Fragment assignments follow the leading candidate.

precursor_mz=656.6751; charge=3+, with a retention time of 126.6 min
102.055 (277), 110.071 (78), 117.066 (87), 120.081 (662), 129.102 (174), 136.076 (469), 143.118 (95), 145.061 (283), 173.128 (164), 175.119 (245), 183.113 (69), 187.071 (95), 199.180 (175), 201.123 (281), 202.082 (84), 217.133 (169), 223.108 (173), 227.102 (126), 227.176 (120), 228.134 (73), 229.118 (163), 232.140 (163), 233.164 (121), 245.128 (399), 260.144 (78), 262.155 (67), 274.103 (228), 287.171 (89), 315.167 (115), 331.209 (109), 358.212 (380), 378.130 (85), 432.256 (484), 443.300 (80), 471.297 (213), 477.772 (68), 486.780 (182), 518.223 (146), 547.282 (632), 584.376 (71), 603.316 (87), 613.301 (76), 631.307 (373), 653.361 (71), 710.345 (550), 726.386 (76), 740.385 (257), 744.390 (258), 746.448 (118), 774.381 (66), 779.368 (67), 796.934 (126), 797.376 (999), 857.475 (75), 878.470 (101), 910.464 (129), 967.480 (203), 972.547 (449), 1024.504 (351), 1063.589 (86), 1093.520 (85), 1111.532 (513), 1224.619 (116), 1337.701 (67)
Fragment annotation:
y1 +R	175.119
y2 +G	232.140
y3 +V	331.209
y4 +T	432.256
y5 +D	547.282
y6 +Y	710.345
y7 +S	797.376
y8 +L	910.464
y9 +G	967.480
y10 +G	1024.504
y11 +S	1111.532
y12 +L	1224.619
y13 +I	1337.701
b2 +SG	145.061
b3 +E	274.103
b5 +PF	518.223
b6 +I	631.307
b7 +I	744.390
b8 +L	857.475
y7-H2O	779.368
y11-H2O	1093.520
b6-H2O	613.301
b7-H2O	726.386
a2	117.066
a6	603.316
internal-LS-CO	173.128
internal-LS-H2O	183.113
internal-GE	187.071
internal-II-CO	199.180
internal-LS	201.123
internal-SGG	202.082
internal-PF-CO	217.133
internal-EP	227.102
internal-II	227.176
internal-GGL	228.134
internal-PF	245.128
internal-LSGG	315.167
internal-PFI	358.212
internal-PFII	471.297
internal-PFIIL	584.376
E immonium	102.055
F immonium	120.081
Y immonium	136.076
Call: SGEPFIILSGGLSYDTVGR (confidence 99%)
Calculated mass: 1967.0000 Da | Precursor error: +1.8 ppm | Share of listed intensity explained: 79% | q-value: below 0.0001 | Measured neutral mass: 1967.003 Da | Order not fixed by the main ion series: S1-G2, P4-F5

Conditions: Organisms in this study: Mus musculus and Rattus norvegicus. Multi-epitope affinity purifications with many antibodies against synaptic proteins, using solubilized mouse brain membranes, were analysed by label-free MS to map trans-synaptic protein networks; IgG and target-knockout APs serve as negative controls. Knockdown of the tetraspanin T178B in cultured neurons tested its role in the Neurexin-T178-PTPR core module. Sample details: material: brain membrane fraction; treatment: none (input membranes); method: Q Exactive HF-X, HCD top25. Enzymatic digestion was performed using trypsin. Fragment ions were generated by HCD.